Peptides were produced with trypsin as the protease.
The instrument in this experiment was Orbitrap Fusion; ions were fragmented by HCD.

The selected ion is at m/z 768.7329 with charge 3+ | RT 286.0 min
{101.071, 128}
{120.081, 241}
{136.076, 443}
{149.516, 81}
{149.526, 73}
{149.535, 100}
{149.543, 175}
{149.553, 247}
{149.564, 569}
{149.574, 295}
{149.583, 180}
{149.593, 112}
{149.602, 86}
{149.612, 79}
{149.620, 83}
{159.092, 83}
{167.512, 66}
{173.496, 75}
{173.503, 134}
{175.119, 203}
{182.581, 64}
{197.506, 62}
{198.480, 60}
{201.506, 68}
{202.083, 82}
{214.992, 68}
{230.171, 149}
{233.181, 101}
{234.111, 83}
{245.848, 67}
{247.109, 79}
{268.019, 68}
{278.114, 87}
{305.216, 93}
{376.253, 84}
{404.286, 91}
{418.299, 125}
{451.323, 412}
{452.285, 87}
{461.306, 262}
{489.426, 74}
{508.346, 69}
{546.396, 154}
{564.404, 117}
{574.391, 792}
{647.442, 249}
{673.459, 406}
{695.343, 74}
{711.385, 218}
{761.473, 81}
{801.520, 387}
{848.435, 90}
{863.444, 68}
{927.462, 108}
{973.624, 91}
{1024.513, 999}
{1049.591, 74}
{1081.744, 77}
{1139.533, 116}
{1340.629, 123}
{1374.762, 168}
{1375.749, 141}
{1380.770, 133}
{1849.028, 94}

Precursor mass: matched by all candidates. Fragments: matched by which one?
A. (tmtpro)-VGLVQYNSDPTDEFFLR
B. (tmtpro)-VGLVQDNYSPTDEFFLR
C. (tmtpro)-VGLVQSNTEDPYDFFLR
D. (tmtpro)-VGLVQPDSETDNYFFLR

A fits best.

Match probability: 0.99
Marked peaks:
ion	m/z
imm Q	101.071
imm F	120.081
imm Y	136.076
y1	175.119
NS internal	202.083
YN internal	278.114
intact tag	305.216
b1	404.286
b2	461.306
a3	546.396
b3	574.391
b4	673.459
y5	711.385
b5	801.520
y7	927.462
y8	1024.513
y9	1139.533
y11	1340.629